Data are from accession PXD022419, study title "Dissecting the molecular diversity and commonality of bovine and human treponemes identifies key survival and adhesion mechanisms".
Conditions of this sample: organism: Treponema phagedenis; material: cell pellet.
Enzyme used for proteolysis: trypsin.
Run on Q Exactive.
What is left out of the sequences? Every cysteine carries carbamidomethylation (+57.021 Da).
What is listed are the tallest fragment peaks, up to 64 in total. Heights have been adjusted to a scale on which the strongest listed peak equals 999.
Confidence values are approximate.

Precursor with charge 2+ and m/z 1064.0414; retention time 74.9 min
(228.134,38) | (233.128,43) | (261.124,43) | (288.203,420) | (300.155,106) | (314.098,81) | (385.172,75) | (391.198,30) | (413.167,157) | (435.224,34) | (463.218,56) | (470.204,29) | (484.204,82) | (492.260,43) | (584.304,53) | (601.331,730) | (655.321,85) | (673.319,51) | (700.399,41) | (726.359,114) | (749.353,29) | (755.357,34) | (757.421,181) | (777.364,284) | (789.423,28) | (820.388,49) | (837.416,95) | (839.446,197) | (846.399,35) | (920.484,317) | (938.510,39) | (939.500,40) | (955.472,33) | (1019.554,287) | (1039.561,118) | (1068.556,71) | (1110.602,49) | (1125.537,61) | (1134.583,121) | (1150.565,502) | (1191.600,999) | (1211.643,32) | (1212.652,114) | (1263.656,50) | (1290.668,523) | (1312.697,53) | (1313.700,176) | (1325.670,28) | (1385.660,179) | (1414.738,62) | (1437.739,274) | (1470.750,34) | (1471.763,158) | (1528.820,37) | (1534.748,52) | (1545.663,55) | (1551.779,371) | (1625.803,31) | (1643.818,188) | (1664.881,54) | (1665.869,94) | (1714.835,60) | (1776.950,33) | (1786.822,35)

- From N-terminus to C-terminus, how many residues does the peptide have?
  Residue count: 19.

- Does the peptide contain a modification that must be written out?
  No reportable modification.

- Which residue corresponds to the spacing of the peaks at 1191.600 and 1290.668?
  For a gap of 99.068, the match is valine (V), with residue mass 99.068.

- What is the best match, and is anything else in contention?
  1. AVEYLNFVGDVYGVPTDLR [0.99]

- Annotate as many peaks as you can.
  y11 at 1191.600, y5 at 601.331, y12 at 1290.668, y2 at 288.203, y14 at 1551.779, y8 at 920.484, y9 at 1019.554, y13 at 1437.739, y7 at 757.421, y10 at 1134.583, b3 at 300.155, b7 at 837.416, b4 at 463.218, y5-NH3 at 584.304, y14-NH3 at 1534.748, b6-NH3 at 673.319, b7-NH3 at 820.388, y6 at 700.399, internal-LN at 228.134, a4 at 435.224, internal-YLN at 391.198

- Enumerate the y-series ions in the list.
  y2, y5, y6, y7, y8, y9, y10, y11, y12, y13 and y14.

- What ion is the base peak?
  That's y11 at m/z 1191.600, in other words the last 11 residues (GDVYGVPTDLR), charge 1+.